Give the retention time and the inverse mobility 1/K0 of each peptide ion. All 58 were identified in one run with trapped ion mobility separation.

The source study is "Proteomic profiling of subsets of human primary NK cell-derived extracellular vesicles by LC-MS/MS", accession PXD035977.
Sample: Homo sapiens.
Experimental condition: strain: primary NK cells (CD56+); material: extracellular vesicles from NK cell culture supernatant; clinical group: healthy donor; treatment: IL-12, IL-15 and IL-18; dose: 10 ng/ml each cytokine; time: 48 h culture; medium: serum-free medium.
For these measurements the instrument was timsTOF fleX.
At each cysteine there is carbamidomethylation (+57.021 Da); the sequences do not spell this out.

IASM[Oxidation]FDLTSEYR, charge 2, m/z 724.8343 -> 1/K0 0.997, RT 27.2 min
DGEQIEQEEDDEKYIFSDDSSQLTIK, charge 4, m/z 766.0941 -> 1/K0 0.980, RT 36.4 min
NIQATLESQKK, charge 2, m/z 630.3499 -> 1/K0 0.939, RT 9.8 min
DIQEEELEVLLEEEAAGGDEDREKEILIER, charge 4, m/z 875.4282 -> 1/K0 1.047, RT 47.2 min
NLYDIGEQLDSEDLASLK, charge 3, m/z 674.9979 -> 1/K0 0.934, RT 45.3 min
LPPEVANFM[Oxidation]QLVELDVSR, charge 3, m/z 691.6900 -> 1/K0 0.929, RT 53.6 min
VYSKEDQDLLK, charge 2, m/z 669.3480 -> 1/K0 0.998, RT 12.2 min
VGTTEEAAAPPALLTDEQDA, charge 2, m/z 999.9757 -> 1/K0 1.164, RT 34.4 min
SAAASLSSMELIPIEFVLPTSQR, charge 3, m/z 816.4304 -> 1/K0 1.042, RT 59.8 min
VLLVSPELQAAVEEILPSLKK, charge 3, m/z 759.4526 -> 1/K0 1.043, RT 58.4 min
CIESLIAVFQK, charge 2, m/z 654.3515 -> 1/K0 0.993, RT 43.2 min
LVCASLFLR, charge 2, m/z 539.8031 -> 1/K0 0.882, RT 31.9 min
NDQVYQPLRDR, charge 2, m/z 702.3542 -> 1/K0 0.982, RT 11.9 min
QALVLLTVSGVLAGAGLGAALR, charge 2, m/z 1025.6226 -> 1/K0 1.242, RT 61.1 min
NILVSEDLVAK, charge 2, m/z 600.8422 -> 1/K0 0.919, RT 27.8 min
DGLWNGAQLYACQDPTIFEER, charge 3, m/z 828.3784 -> 1/K0 0.943, RT 47.2 min
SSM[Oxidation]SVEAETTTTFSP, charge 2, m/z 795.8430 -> 1/K0 1.029, RT 25.5 min
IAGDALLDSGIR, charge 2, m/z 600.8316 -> 1/K0 0.907, RT 27.6 min
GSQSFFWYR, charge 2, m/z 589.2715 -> 1/K0 0.900, RT 30.6 min
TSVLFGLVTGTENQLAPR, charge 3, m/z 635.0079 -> 1/K0 0.917, RT 47.1 min
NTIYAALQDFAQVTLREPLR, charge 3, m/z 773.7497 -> 1/K0 1.027, RT 55.0 min
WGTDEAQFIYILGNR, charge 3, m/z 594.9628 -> 1/K0 0.867, RT 47.7 min
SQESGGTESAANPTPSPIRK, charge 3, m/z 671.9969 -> 1/K0 0.855, RT 9.9 min
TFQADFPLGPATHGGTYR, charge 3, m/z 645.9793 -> 1/K0 0.956, RT 27.9 min
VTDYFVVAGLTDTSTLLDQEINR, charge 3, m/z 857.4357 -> 1/K0 1.060, RT 56.9 min
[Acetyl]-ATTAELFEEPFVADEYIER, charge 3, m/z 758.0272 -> 1/K0 1.017, RT 58.7 min
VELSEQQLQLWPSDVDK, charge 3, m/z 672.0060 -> 1/K0 0.891, RT 39.9 min
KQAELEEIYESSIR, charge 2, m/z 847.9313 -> 1/K0 1.070, RT 25.2 min
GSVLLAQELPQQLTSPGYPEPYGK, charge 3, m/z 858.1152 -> 1/K0 1.033, RT 44.9 min
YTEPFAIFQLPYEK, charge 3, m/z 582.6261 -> 1/K0 0.890, RT 51.7 min
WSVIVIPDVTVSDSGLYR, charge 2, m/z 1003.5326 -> 1/K0 1.192, RT 53.0 min
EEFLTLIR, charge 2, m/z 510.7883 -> 1/K0 0.856, RT 34.6 min
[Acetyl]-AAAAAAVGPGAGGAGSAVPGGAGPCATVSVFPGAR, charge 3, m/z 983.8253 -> 1/K0 1.175, RT 43.5 min
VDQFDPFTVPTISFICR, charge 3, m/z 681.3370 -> 1/K0 0.962, RT 55.9 min
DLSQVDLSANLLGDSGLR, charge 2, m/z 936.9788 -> 1/K0 1.162, RT 46.9 min
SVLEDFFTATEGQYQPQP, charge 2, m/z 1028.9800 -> 1/K0 1.175, RT 54.3 min
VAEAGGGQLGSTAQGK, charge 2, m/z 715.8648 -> 1/K0 0.960, RT 9.4 min
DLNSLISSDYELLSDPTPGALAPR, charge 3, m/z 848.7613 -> 1/K0 1.033, RT 57.3 min
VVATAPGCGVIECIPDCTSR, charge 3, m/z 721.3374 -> 1/K0 0.925, RT 28.7 min
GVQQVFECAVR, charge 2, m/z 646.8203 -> 1/K0 0.928, RT 25.8 min
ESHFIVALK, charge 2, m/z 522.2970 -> 1/K0 0.868, RT 33.1 min
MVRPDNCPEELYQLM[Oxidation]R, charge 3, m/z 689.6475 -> 1/K0 0.874, RT 24.0 min
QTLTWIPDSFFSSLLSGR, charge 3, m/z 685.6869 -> 1/K0 0.958, RT 61.8 min
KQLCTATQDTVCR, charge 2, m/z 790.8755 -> 1/K0 1.024, RT 8.7 min
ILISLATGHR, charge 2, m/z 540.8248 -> 1/K0 0.906, RT 19.8 min
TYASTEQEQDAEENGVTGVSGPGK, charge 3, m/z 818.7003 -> 1/K0 1.007, RT 17.5 min
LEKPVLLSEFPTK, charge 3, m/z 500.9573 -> 1/K0 0.859, RT 29.3 min
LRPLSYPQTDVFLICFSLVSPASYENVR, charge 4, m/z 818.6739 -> 1/K0 0.992, RT 56.4 min
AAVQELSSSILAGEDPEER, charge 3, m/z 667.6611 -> 1/K0 0.973, RT 32.9 min
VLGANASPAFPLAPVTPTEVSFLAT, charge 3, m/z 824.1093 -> 1/K0 1.007, RT 60.8 min
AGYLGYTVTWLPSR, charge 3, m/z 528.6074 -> 1/K0 0.857, RT 41.5 min
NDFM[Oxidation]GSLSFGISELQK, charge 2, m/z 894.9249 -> 1/K0 1.124, RT 39.8 min
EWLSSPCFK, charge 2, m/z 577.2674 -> 1/K0 0.895, RT 27.1 min
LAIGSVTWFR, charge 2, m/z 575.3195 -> 1/K0 0.891, RT 39.3 min
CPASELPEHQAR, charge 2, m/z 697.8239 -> 1/K0 0.977, RT 8.6 min
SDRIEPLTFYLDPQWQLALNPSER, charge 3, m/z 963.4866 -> 1/K0 1.017, RT 54.5 min
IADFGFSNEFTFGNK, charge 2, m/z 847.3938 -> 1/K0 1.097, RT 42.7 min
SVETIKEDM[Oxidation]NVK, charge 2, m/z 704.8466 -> 1/K0 1.011, RT 9.2 min